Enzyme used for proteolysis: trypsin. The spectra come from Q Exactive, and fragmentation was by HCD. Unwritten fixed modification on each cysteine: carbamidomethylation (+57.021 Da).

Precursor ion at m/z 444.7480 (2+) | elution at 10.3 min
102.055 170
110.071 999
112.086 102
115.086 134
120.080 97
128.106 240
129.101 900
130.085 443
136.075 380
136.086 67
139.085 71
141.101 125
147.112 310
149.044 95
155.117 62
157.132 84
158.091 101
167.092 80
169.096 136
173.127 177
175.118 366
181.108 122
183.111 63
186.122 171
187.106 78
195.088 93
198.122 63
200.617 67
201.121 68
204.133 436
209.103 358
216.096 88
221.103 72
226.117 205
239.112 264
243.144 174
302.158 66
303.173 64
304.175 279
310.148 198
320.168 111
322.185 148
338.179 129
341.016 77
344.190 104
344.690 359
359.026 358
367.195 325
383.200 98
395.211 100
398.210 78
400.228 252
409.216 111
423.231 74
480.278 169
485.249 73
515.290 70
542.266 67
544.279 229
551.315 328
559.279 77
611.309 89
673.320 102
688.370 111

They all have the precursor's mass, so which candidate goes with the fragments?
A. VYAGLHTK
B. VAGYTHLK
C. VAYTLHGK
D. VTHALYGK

VTHALYGK (D).

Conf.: confident
Marked peaks: 147.11 -> y1 +K, 204.13 -> y2 +G, 367.20 -> y3 +Y, 480.28 -> y4 +L, 551.32 -> y5 +A, 688.37 -> y6 +H, 344.69 -> y6^2, 395.21 -> y7^2 +T, 201.12 -> b2 +VT, 338.18 -> b3 +H, 409.22 -> b4 +A, 129.10 -> y1-H2O, 130.09 -> y1-NH3, 186.12 -> y2-H2O, 187.11 -> y2-NH3, 183.11 -> b2-H2O, 320.17 -> b3-H2O, 173.13 -> a2, 181.11 -> int. HA-CO, 209.10 -> int. HA, 221.10 -> int. TH-H2O, 239.11 -> int. TH, 310.15 -> int. THA, 322.19 -> int. HAL, 423.23 -> int. THAL, 485.25 -> int. HALY, 110.07 -> H immonium, 136.08 -> Y immonium